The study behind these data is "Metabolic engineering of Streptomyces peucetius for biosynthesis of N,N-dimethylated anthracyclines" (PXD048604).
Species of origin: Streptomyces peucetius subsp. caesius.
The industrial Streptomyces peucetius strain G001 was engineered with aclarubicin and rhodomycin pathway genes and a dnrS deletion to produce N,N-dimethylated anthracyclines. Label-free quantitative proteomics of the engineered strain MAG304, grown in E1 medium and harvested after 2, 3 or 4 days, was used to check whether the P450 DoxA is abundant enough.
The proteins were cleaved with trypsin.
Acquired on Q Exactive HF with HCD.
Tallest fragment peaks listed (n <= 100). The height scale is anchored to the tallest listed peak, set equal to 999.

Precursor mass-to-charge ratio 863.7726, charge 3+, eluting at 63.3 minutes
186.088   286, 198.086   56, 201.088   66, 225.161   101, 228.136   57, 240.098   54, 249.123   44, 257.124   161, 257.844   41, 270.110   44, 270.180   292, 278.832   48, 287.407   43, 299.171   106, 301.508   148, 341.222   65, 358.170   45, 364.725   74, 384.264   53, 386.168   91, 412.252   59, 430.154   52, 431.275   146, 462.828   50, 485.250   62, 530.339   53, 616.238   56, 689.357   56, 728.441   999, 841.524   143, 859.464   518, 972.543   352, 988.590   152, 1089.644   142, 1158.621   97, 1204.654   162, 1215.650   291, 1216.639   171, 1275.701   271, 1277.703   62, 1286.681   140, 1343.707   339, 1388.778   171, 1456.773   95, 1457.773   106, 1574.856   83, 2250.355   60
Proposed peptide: NAAETVNDEAWLADTFIPTVAK[Carbamidomethyl]R, probability 70%
Labelled peaks: 728.441 -> y6; 186.088 -> b2; 1275.701 -> y11; 1388.778 -> y12; 1204.654 -> y10; 257.124 -> b3; 988.590 -> y8; 431.275 -> y3; 841.524 -> y7; 1089.644 -> y9; 386.168 -> b4; 1574.856 -> y13; 364.725 -> y6++; 201.088 -> internal AE; 240.098 -> b3-NH3; 530.339 -> y4; 430.154 -> internal NDEA; 358.170 -> a4; 249.123 -> internal TF